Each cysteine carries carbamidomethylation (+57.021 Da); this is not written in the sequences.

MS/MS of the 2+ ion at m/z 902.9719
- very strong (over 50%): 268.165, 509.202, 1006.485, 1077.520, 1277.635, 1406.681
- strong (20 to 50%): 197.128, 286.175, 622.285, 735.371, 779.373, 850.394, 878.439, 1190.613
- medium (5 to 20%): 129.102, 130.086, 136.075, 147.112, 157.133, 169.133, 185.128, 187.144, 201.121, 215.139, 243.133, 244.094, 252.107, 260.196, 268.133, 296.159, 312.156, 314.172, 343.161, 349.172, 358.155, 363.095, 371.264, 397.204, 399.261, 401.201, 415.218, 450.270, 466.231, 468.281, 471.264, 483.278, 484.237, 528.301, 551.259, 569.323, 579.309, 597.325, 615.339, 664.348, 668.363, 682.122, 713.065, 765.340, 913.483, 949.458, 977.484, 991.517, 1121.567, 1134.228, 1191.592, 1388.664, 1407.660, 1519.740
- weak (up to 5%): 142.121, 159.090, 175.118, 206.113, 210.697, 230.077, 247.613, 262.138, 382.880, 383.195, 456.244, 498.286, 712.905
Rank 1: LTAIESLAGVDILCSDK 99%
Mods: only the fixed ones | Theoretical neutral mass: 1803.9288 Da | Precursor error: +0.2 ppm | Share of listed intensity explained: 74% | Cleavages seen: 15 of 16 | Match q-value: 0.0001 | Neutral mass: 1803.929 Da | Order not fixed by the main ion series: L1-T2
Peaks accounted for:
y1-18: 129.102
y1-17: 130.086
y1: 147.112
internal AI-28: 157.133
internal AI: 185.128
a2: 187.144
b2-18: 197.128
internal SL: 201.121
b2: 215.139
internal IE: 243.133
y2: 262.138
b3-18: 268.165
b3: 286.175
internal AIE-18: 296.159
internal AIE: 314.172
internal AGVD: 343.161
y3: 349.172
internal CSD: 363.095
a4: 371.264
b4: 399.261
internal AIES: 401.201
internal TAIE: 415.218
y8-18^2+: 466.231
y4: 509.202
b5: 528.301
b6-18: 597.325
b6: 615.339
y5: 622.285
y6: 735.371
y7: 850.394
y8: 949.458
y9: 1006.485
y10: 1077.520
y11: 1190.613
y12: 1277.635
y13-18: 1388.664
y13: 1406.681

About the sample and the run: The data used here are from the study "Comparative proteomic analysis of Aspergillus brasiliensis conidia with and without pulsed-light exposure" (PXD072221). Sample from Aspergillus brasiliensis CBS 101740. Experimental condition: strain: CBS 101740; material: conidia; treatment: untreated control; dose: 0 J/cm2. Digested with trypsin. Instrument = Q Exactive HF.